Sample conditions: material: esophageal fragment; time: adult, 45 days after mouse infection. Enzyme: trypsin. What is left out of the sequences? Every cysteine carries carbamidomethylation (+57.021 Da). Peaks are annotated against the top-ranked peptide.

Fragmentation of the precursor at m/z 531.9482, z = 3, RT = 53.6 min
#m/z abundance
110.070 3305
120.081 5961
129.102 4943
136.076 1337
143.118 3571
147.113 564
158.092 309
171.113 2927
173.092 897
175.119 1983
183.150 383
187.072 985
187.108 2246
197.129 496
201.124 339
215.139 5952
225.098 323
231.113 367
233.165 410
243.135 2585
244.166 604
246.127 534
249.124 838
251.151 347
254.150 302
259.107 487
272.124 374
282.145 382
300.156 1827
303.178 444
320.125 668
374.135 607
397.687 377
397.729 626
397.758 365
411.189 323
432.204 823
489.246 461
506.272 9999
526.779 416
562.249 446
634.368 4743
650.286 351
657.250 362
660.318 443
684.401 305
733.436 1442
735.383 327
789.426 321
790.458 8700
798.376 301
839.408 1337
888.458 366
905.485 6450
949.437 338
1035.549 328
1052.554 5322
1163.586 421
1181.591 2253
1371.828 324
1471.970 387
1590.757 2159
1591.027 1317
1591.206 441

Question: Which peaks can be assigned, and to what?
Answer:
120.08 F immonium
143.12 int. GL-CO
158.09 y1-NH3
171.11 int. GL
175.12 y1
187.07 int. EG
215.14 a2
243.14 b2
272.12 int. DGV
282.15 b3-H2O
300.16 b3
320.13 int. FDG
489.25 y4-NH3
506.27 y4
526.78 y9(2+)
634.37 y5
733.44 y6
790.46 y7
888.46 y8-NH3
905.49 y8
1052.55 y9
1163.59 y10-H2O
1181.59 y10

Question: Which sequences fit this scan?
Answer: LEGLEFDGVKPSFR - 99%

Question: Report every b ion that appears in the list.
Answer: b2 and b3.

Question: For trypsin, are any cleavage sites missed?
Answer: No missed sites.

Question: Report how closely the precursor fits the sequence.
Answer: A theoretical m/z of 531.9472 puts the error at +1.8 ppm.